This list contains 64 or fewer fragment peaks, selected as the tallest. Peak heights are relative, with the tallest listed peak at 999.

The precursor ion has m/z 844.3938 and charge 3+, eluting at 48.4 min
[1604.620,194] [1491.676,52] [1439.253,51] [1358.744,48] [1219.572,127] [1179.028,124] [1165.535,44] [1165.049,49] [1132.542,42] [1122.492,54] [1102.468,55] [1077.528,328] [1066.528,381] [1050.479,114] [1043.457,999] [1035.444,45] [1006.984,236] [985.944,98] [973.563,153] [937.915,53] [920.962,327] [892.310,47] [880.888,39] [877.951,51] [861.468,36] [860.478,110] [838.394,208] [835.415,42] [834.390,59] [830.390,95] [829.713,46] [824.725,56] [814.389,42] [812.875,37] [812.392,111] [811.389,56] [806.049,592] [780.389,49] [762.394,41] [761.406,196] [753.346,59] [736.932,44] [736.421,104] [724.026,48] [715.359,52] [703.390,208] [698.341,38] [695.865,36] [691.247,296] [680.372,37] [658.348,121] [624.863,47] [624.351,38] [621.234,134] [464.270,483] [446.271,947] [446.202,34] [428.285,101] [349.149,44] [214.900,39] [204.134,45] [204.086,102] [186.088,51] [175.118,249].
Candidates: {"DSC(+57.02)RGDSGGPLMQQDRLPDGTLR": "very high, 99%"}
Modified residues: carbamidomethylation on C3
Monoisotopic mass: 2530.1653 Da
Precursor error: -2.2 ppm
Organism: Nasonia vitripennis
What each peak is:
- 175.12: y1
- 446.27: y4
- 464.27: y8(2+)
- 658.35: y6
- 691.25: b6
- 715.36: y12(2+)
- 806.05: y22(3+)
- 838.39: parent-18(3+)
- 880.89: b16(2+)
- 892.31: b9
- 920.96: y17(2+)
- 985.94: b18(2+)
- 1006.98: y19(2+)
- 1043.46: b19(2+)
- 1102.47: b11
- 1122.49: b21(2+)
- 1165.05: y21(2+)
- 1179.03: b22(2+)
- 1604.62: b15

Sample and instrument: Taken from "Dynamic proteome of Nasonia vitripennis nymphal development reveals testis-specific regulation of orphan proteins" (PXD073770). Biological source: Nasonia vitripennis. Proteins were subjected to digestion with trypsin. Instrument used: Q Exactive HF.